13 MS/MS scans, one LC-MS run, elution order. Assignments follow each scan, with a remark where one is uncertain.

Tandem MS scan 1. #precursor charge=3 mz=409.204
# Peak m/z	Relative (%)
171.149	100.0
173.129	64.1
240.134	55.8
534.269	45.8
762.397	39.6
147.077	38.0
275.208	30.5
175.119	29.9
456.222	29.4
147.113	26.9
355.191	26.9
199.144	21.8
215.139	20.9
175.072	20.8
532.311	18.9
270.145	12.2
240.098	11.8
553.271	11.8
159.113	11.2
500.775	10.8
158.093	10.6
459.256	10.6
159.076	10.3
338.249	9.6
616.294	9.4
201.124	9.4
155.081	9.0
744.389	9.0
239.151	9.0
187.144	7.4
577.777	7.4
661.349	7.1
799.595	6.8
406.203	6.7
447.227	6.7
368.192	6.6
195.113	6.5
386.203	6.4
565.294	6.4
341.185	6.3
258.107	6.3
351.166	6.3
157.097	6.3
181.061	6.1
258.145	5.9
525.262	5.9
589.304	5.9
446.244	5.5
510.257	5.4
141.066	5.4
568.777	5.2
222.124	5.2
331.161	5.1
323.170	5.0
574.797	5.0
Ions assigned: nothing assigned
Leading candidate: unidentified

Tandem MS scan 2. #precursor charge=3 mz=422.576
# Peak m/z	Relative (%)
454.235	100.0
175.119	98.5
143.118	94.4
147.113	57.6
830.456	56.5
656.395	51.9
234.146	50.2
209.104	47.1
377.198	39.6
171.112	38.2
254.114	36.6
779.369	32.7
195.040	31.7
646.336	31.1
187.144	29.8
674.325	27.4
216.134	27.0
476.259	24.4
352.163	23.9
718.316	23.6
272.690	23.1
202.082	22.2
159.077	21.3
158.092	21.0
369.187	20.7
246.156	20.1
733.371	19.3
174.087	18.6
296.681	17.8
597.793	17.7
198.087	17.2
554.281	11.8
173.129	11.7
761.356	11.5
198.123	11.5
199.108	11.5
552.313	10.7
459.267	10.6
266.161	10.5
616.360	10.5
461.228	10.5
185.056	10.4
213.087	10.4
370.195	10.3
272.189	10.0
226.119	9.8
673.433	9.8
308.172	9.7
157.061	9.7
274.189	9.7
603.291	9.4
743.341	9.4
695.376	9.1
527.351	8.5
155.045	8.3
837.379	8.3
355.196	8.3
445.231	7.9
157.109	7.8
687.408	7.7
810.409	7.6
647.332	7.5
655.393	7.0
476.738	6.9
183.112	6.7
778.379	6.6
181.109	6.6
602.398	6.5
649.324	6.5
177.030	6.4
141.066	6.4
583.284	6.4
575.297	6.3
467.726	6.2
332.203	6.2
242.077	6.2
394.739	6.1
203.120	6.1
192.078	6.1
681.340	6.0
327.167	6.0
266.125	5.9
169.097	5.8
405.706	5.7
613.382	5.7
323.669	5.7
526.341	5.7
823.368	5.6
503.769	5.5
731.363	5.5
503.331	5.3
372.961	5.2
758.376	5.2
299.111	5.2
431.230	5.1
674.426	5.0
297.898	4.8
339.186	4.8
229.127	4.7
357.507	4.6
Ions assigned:
  175.12 y1 +R
  246.16 y2 +A
  377.20 y3 +M
  476.26 y4 +V
  830.46 y8
  171.11 b2 +VA
  308.17 b3 +H
  339.19 b7++
  157.11 y1-H2O
  158.09 y1-NH3
  229.13 y2-NH3
  143.12 a2
  355.20 internal PSGL
Leading candidate: VAHKPSGLVMAR
Estimated probability: 90%
Could also be: -
Modifications: none
Organism: Equus caballus

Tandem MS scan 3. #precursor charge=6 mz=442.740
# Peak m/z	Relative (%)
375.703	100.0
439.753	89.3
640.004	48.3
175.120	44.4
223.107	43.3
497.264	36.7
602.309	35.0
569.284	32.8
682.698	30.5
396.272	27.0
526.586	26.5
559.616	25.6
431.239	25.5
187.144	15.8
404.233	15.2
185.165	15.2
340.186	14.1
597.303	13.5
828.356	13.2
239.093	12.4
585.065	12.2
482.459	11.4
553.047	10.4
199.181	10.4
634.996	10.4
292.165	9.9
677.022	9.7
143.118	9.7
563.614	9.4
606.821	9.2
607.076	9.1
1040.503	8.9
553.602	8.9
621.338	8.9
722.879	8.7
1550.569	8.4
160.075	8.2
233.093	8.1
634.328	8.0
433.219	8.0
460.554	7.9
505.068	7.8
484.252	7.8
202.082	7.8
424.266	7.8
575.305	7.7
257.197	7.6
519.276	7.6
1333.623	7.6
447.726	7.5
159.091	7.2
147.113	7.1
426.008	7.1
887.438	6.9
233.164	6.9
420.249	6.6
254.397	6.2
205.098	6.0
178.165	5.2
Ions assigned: nothing assigned
Leading candidate: unknown

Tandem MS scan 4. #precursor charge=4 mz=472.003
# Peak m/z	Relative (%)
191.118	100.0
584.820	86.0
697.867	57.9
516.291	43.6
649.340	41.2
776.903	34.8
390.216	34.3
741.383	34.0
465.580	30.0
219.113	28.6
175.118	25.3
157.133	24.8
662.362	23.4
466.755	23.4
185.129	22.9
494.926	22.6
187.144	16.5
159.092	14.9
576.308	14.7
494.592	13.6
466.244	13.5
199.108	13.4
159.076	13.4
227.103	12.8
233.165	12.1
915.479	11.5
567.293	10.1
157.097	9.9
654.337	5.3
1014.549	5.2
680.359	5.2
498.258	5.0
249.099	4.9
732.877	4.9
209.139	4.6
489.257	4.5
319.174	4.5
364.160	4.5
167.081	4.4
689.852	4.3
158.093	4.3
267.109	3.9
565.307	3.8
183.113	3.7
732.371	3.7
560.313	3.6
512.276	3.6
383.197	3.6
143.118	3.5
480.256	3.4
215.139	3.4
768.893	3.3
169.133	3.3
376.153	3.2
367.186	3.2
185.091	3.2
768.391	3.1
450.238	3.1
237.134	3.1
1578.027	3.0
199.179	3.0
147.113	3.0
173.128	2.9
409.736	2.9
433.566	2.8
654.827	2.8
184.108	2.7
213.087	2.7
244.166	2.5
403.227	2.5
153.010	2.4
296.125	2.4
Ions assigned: nothing assigned
Leading candidate: no reliable match

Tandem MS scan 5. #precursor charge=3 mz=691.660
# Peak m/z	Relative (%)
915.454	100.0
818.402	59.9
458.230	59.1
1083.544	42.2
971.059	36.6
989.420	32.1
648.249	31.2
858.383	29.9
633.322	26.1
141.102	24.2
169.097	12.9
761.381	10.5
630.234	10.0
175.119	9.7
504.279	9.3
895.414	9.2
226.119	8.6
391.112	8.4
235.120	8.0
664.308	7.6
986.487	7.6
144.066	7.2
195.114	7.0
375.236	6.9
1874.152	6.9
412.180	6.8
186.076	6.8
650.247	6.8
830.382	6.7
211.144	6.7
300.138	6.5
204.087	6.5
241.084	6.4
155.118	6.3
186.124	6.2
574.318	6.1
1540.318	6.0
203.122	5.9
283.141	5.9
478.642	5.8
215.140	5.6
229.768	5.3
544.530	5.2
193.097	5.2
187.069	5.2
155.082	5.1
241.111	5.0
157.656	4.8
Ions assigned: nothing assigned
Leading candidate: unidentified

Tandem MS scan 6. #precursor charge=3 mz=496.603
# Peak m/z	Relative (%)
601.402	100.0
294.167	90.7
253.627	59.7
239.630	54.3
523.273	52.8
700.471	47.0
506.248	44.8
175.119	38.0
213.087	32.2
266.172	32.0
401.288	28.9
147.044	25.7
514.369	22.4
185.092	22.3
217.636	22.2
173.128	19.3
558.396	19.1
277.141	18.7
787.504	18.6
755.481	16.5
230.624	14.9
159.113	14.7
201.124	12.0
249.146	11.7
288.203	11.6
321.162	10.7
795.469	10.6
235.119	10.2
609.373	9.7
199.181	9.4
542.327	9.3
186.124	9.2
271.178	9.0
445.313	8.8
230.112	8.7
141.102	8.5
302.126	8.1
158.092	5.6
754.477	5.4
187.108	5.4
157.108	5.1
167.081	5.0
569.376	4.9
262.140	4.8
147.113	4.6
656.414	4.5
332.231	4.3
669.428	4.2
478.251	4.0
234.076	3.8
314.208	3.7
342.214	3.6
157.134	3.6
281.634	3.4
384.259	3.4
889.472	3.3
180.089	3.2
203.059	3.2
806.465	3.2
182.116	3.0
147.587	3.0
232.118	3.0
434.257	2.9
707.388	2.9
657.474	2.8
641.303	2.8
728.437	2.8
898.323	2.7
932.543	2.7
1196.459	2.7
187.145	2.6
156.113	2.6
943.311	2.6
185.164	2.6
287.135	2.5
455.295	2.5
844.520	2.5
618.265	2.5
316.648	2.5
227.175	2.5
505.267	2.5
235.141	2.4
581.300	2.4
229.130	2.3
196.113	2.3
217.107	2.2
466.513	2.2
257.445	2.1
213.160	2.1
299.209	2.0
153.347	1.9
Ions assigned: nothing assigned
Leading candidate: unidentified

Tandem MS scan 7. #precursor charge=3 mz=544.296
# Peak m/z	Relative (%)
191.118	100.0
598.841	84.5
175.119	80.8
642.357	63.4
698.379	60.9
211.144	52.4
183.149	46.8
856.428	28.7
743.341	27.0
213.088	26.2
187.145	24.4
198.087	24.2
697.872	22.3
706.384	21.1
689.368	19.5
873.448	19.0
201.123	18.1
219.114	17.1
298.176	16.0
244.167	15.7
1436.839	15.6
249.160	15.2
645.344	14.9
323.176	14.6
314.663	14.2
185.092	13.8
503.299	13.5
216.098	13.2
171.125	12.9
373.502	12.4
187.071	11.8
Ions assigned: nothing assigned
Leading candidate: unidentified

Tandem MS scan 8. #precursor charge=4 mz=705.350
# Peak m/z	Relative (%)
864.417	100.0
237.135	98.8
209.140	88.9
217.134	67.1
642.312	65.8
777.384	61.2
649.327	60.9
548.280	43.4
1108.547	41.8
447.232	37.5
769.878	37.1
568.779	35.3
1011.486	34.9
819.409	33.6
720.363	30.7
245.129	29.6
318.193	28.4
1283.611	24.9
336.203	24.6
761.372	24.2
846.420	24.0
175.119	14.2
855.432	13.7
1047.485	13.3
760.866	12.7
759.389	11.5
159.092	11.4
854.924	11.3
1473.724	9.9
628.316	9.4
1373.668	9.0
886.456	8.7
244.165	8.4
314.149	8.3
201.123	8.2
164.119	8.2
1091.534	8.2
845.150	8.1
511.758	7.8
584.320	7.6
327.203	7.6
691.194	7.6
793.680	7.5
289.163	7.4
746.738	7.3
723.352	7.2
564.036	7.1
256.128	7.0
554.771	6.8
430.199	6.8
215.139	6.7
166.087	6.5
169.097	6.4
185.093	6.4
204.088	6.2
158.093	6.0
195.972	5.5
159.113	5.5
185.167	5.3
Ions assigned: nothing assigned
Leading candidate: unknown

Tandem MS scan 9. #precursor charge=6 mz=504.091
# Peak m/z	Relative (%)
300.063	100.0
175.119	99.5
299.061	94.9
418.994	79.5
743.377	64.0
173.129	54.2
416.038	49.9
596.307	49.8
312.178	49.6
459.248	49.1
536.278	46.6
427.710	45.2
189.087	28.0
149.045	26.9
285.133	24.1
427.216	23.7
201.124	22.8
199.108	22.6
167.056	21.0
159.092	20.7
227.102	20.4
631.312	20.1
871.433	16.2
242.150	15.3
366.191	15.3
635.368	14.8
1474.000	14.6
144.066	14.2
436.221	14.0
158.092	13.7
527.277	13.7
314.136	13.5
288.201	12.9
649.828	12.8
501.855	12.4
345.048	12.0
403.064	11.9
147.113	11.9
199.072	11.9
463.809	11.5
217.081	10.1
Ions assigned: nothing assigned
Leading candidate: not identified

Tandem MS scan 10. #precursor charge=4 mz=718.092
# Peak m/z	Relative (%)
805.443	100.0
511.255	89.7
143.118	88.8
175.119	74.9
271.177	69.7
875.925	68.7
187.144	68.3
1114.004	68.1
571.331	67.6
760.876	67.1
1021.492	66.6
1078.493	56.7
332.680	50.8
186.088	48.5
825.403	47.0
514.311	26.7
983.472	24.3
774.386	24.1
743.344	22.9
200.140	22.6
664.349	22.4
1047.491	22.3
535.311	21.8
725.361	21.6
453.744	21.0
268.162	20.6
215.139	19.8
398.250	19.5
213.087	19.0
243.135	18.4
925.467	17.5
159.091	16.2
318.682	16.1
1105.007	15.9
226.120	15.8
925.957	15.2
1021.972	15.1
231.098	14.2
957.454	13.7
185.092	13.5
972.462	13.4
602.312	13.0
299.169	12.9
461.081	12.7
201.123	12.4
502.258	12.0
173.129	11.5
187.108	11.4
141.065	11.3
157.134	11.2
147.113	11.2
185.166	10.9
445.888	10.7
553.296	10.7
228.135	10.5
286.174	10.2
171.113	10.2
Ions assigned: nothing assigned
Leading candidate: unknown

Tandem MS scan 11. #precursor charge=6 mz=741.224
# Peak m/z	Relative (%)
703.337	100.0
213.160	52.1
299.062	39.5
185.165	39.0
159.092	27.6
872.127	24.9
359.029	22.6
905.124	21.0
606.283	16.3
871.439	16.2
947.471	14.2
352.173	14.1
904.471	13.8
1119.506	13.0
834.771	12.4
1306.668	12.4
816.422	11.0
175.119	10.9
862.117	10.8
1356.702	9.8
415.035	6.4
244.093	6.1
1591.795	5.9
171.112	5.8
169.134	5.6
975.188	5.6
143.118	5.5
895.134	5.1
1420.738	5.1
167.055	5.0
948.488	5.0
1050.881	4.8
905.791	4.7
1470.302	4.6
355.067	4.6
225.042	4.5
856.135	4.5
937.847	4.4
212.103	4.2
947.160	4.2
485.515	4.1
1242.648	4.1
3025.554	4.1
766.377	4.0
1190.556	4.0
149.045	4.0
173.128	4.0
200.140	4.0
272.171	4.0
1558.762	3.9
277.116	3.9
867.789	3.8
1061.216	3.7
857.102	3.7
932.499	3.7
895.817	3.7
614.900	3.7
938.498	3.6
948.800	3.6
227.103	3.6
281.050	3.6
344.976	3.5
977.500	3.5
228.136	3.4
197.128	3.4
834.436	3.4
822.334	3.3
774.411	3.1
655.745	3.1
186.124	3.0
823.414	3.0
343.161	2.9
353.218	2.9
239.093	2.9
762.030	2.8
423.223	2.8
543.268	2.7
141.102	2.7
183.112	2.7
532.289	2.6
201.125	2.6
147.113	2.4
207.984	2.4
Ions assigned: nothing assigned
Leading candidate: not identified

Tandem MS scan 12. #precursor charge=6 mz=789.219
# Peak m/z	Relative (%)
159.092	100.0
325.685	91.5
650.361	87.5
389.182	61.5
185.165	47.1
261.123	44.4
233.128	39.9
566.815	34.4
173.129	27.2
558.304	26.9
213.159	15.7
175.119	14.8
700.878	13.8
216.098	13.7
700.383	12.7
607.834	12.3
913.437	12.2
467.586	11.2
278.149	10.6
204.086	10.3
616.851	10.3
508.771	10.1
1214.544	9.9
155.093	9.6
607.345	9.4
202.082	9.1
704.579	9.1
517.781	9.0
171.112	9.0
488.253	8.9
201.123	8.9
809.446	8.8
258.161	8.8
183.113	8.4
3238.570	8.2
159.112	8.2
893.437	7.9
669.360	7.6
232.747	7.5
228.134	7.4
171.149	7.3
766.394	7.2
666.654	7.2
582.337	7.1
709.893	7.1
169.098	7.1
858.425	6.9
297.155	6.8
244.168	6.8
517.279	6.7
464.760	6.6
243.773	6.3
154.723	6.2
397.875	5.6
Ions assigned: nothing assigned
Leading candidate: unknown

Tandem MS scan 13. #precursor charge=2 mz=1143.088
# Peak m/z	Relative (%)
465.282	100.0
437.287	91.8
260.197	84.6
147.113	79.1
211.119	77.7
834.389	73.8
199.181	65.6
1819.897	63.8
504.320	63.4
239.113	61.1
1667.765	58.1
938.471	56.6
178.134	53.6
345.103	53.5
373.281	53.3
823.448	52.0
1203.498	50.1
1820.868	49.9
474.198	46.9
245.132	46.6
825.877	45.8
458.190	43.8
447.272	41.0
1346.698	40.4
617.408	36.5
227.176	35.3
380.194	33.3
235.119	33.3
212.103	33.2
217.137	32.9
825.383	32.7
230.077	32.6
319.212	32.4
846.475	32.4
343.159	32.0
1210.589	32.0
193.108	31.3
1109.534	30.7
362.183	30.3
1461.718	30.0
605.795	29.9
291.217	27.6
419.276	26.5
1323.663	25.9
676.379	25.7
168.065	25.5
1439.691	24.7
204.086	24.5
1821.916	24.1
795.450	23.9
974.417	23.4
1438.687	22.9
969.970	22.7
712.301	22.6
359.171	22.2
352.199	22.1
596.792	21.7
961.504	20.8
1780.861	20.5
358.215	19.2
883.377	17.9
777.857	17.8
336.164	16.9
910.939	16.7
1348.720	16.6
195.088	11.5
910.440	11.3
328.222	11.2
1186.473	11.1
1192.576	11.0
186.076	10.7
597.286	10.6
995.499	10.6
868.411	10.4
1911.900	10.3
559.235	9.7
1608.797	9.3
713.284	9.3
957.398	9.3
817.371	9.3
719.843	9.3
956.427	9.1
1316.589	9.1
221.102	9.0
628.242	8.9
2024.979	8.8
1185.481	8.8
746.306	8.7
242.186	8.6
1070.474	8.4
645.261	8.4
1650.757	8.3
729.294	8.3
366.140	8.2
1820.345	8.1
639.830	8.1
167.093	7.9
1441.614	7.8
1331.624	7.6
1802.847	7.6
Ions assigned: nothing assigned
Leading candidate: unidentified

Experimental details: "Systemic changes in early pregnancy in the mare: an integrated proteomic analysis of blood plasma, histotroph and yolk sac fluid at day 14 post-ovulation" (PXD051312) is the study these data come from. Sample origin: Equus caballus. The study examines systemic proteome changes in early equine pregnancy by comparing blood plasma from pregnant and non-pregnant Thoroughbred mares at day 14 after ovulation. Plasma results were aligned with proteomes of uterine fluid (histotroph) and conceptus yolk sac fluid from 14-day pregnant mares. Protease: trypsin. Fragmentation | HCD.